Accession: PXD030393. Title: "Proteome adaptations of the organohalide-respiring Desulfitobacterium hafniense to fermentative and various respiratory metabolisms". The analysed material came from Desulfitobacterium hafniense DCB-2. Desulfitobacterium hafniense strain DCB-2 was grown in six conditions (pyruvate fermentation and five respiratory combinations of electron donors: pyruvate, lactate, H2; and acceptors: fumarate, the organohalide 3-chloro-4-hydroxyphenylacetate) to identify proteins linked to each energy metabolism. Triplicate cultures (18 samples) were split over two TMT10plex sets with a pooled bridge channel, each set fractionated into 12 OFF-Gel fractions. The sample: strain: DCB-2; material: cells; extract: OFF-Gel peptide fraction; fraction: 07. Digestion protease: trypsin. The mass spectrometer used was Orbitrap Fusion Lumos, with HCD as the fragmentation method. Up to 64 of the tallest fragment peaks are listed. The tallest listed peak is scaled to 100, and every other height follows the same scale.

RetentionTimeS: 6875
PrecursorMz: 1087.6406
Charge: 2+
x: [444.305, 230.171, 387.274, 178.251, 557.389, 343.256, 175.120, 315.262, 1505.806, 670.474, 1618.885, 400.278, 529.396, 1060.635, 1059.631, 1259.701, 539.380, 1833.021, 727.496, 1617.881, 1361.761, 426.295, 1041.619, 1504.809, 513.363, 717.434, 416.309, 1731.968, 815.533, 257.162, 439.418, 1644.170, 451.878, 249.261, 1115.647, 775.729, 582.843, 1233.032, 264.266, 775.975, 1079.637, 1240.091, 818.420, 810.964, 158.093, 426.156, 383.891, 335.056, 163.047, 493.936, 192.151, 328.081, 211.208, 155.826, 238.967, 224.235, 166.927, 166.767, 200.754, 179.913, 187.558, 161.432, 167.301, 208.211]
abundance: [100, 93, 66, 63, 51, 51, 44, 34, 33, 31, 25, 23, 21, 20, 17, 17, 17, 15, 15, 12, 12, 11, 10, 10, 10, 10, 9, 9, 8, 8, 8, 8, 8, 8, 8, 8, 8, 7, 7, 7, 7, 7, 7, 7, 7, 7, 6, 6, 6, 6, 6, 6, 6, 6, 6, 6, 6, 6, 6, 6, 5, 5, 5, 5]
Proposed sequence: [+229.1629]-LTILGSTGSIGTQTLDIVR (high)
Mods: a TMT 6/10/11-plex tag on the N-terminus
Elemental formula: C92[13C]4H169N24[15N]O31
Precursor mass error: +6.7 ppm
Intensity explained: 61%
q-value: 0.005
Protein match: 1-deoxy-D-xylulose 5-phosphate reductoisomerase (dxr, B8FR31)
Location: 4-22
Taxon: Desulfitobacterium hafniense
Residues whose order the peaks leave open: S6-T7, G8-S9, I10-D16, I17-V18
Annotated peaks:
175.120 → y1
387.274 → y3
1115.647 → y10
1259.701 → y12
1504.809 → y15
1617.881 → y16
343.256 → b1
444.305 → b2
557.389 → b3
670.474 → b4
727.496 → b5
1059.631 → b9
158.093 → y1-NH3
257.162 → y2-NH3
426.295 → b2-H2O
539.380 → b3-H2O
1041.619 → b9-H2O
315.262 → a1
416.309 → a2
529.396 → a3
230.171 → tag ion
1060.635 → b9 M+1